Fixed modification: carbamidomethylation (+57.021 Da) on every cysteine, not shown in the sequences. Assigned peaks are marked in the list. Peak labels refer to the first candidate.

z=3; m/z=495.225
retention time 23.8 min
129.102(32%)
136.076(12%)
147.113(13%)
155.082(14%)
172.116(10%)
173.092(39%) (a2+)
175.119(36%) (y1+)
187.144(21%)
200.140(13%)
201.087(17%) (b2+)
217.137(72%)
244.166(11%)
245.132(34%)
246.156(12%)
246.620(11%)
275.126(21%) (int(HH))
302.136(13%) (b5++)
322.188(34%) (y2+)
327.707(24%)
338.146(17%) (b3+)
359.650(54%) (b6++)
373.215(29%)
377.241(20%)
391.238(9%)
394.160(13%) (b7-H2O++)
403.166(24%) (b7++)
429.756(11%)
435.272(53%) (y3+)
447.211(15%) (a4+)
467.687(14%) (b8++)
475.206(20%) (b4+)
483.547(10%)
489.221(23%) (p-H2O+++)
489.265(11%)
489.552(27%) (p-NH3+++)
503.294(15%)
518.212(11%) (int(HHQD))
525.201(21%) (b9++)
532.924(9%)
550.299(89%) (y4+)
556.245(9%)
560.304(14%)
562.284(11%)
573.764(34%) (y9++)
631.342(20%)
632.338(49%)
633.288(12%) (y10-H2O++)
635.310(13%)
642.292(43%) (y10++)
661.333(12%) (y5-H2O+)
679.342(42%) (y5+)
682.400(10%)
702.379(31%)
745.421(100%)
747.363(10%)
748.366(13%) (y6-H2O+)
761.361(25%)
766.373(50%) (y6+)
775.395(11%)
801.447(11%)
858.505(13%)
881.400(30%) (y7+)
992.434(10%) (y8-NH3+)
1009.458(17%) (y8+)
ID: AEHHQDSEDLFR - 99%
Chemical formula: C62H90N20O23
Calculated mass: 1482.6488 Da
Intensity explained: 53%
Cleavages seen: 10 of 11
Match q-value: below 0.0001
Organism: Cricetulus griseus
Measured neutral mass: 1482.653 Da
Order not fixed by the main ion series: A1-E2
Likely interfering peptide: MIIEEAKR, 2+, precursor 495.28. Ions: b2+ (245.13), y4+ (503.29), y5+ (632.34), y6+ (745.42), y7+ (858.51)

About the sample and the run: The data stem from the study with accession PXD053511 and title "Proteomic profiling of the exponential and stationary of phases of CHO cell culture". Organism of origin: Cricetulus griseus. Experimental condition: strain: CHO-K1GS (non-antibody producing); material: cell pellet; medium: CD FortiCHO with 4 mM L-glutamine; treatment: cycloheximide before harvest; dose: 100 µg/ml for 5 min; time: 96 h (exponential phase). Digestion was done with trypsin. Tandem mass spectra were obtained on Orbitrap Eclipse by means of HCD fragmentation.